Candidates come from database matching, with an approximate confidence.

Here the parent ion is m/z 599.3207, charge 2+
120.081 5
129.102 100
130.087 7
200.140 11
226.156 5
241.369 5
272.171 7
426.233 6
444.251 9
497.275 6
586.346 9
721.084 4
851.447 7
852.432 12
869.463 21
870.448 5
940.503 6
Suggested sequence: (ac)-SAKPADASRPR (confidence 99%)
Chemical formula: C49H84N18O17; Theoretical neutral mass: 1196.6262 Da; Precursor error: +0.6 ppm; Backbone bonds with an ion: 5 of 10; Precursor neutral mass: 1196.627 Da; Order not fixed by the main ion series: S1-K3, A7-R9, P10-R11
Ions assigned: y(2)+ 272.171 | b(4)+ 426.233 | b(5)+ 497.275 | y(5)+ 586.346 | y(8)-H2O+ 851.447 | y(8)-NH3+ 852.432 | y(8)+ 869.463

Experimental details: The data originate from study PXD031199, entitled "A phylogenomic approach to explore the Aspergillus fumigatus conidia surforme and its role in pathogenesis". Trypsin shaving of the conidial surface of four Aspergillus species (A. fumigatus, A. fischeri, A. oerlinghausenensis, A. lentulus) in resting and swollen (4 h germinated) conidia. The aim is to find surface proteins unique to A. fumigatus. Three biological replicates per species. Recorded for this sample: material: conidial surface peptides (trypsin shaving); medium: potato dextrose agar. Proteolytic enzyme: trypsin. The instrument used was Q Exactive HF.